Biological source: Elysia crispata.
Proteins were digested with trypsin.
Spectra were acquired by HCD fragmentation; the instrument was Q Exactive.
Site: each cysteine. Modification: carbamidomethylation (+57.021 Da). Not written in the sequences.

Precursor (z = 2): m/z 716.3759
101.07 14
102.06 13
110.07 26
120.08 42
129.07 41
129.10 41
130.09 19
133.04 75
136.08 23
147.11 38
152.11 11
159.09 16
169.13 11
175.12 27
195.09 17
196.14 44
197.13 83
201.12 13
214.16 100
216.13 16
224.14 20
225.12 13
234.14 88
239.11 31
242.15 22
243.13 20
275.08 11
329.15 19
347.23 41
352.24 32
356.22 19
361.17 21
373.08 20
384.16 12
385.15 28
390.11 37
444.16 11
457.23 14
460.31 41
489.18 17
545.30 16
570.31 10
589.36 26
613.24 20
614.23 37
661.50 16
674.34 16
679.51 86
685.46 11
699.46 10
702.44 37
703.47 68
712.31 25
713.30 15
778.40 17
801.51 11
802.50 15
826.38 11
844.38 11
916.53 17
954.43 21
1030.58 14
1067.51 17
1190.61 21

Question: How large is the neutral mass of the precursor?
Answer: The expression (m/z − 1.00728) × 2 evaluates to 1430.737 Da.

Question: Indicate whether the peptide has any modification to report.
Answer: Negative.

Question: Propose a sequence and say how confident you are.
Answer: QICNDVLELLSK 99%

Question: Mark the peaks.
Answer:
  101.07 a1
  102.06 imm. E
  129.10 y1-H2O
  130.09 y1-NH3
  133.04 imm. C(cam)
  147.11 y1
  201.12 LS internal
  214.16 a2
  216.13 y2-H2O
  224.14 b2-H2O
  225.12 b2-NH3
  234.14 y2
  242.15 b2
  243.13 LE internal
  275.08 CN internal
  329.15 NDV internal
  347.23 y3
  356.22 LEL internal
  385.15 b3-NH3
  390.11 CND internal
  457.23 DVLE internal
  460.31 y4
  489.18 CNDV internal
  589.36 y5
  613.24 b5-H2O
  614.23 b5-NH3
  702.44 y6
  712.31 b6-H2O
  713.30 b6-NH3
  801.51 y7
  826.38 b7-NH3
  916.53 y8
  1030.58 y9
  1067.51 b9-H2O
  1190.61 y10

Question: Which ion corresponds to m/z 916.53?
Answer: m/z 916.53 corresponds to y8, i.e. the last 8 residues (DVLELLSK), charge 1+.

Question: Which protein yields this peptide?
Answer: 14-3-3 domain-containing protein (RRG08_018523, A0AAE1CXE9), residues 102 to 113.

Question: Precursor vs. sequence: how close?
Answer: The m/z calculates to 716.3792, so the error is -4.7 ppm.

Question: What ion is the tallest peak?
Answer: You are looking at a2 at m/z 214.16, which corresponds to the first 2 residues (QI), charge 1+, minus CO.